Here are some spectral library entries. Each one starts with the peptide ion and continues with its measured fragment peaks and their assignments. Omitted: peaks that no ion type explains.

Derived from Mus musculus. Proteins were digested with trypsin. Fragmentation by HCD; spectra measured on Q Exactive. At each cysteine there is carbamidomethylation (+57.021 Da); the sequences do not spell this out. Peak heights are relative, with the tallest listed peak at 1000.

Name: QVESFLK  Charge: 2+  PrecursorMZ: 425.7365
102.06 | 164 imm E,
120.08 | 577 imm F,
129.10 | 993 y(1)-H2O+,
130.09 | 806 y(1)-NH3+,
147.11 | 1000 y(1)+,
200.14 | 157 a(2)+,
210.12 | 121 b(2)-H2O+,
211.11 | 173 b(2)-NH3+,
260.20 | 285 y(2)+,
407.27 | 83 y(3)+,
416.73 | 466 precursor-H2O++,
494.30 | 244 y(4)+,
573.26 | 128 b(5)-H2O+,
605.33 | 175 y(5)-H2O+,
623.34 | 294 y(5)+
P(correct): 99%

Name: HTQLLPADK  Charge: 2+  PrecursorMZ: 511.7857
101.11 | 46 imm K,
110.07 | 1000 imm H,
129.10 | 996 y(1)-H2O+,
130.09 | 280 y(1)-NH3+,
147.11 | 423 y(1)+,
159.08 | 53 AD-CO internal,
187.07 | 161 AD internal,
211.12 | 61 a(2)+,
230.11 | 54 TQ internal,
239.11 | 384 b(2)+,
242.15 | 72 QL internal,
244.13 | 47 y(2)-H2O+,
262.14 | 304 y(2)+,
284.12 | 196 PAD internal,
333.18 | 92 y(3)+,
343.20 | 87 TQL internal,
367.17 | 68 b(3)+,
412.22 | 92 y(4)-H2O+,
430.23 | 771 y(4)+,
452.26 | 52 a(4)+,
462.25 | 55 b(4)-H2O+,
480.26 | 230 b(4)+,
502.78 | 814 precursor-H2O++,
543.31 | 80 y(5)+,
575.33 | 194 b(5)-H2O+,
593.34 | 258 b(5)+,
656.40 | 70 y(6)+,
743.42 | 53 b(7)-H2O+,
767.43 | 88 y(7)-NH3+,
784.45 | 72 y(7)+,
858.44 | 69 b(8)-H2O+,
885.50 | 167 y(8)+
P(correct): 99%

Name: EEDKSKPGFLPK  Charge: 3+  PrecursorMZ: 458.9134
102.06 | 86 a(1)+,
120.08 | 90 imm F,
129.10 | 1000 y(1)-H2O+,
130.09 | 169 y(1)-NH3+,
147.11 | 316 y(1)+,
226.15 | 136 y(2)-H2O+,
231.10 | 124 a(2)+,
241.08 | 116 b(2)-H2O+,
244.17 | 363 y(2)+,
302.15 | 186 PGF internal,
313.19 | 122 SKP internal,
329.70 | 319 y(6)++,
356.11 | 31 b(3)-H2O+,
357.25 | 39 y(3)+,
372.89 | 37 y(10)+++,
415.23 | 114 PGFL internal,
437.26 | 36 y(8)++,
452.91 | 309 precursor-H2O+++,
500.74 | 78 b(9)-H2O++,
501.31 | 32 y(9)++,
557.29 | 40 b(10)-H2O++,
558.83 | 31 y(10)++,
561.34 | 130 y(5)+,
571.23 | 89 b(5)-H2O+,
658.39 | 194 y(6)+,
699.33 | 62 b(6)-H2O+
P(correct): 99%